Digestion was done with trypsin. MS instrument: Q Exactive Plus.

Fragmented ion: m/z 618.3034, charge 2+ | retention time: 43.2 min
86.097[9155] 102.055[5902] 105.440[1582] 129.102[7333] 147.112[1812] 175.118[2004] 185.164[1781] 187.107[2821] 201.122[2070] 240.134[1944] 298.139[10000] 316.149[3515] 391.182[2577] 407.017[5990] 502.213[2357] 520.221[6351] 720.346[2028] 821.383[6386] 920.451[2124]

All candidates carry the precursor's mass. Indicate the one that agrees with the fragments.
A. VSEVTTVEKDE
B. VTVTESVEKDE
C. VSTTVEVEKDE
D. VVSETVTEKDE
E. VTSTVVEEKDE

Answer: A
b and y ions that find a matching peak: 6 for A, 3 for B, 3 for C, 4 for D and 3 for E.

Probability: 0.99
Explained peaks: 298.139 b3-18, 821.383 y7, 520.221 y4, 102.055 immonium E, 316.149 b3, 187.107 b2, 391.182 y3, 502.213 y4-18, 920.451 y8, 201.122 internal VT